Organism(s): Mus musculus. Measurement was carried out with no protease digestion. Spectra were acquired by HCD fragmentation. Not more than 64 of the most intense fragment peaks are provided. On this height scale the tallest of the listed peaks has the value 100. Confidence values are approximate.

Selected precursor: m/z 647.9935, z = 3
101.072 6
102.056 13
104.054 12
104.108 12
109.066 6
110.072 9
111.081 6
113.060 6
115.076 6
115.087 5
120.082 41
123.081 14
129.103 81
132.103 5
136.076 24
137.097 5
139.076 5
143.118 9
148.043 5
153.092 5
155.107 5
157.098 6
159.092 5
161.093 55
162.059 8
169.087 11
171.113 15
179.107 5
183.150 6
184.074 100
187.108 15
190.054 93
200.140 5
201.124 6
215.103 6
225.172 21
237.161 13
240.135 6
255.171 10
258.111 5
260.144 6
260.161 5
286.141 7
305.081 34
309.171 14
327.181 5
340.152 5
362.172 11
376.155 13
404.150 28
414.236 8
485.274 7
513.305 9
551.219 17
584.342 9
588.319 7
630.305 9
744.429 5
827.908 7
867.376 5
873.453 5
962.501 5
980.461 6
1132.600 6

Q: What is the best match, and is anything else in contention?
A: [Acetyl]-M[Oxidation]DVFMKGLSMAKEGVVAA
Assignment confidence: 99%

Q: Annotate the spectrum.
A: [(102.06, "E immonium"), (104.05, "M immonium"), (120.08, "F immonium"), (161.09, "y2"), (162.06, "a1"), (190.05, "b1"), (260.16, "y3"), (286.14, "int(EGV)"), (305.08, "b2"), (340.15, "b3-CH4SO"), (362.17, "int(DVF)"), (376.16, "a3"), (404.15, "b3"), (414.24, "int(KEGV)"), (551.22, "b4"), (744.43, "y8"), (867.38, "b7"), (962.50, "y10"), (980.46, "b8"), (1132.60, "y12")]

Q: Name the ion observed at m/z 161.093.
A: m/z: 161.093 | Ion: y2 | Description: the last 2 residues (AA), charge 1+

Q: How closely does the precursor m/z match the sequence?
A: Calculated m/z: 647.9876; error: +9.1 ppm.

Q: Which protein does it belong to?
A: Beta-synuclein (Sncb, Q91ZZ3), residues 1 to 18.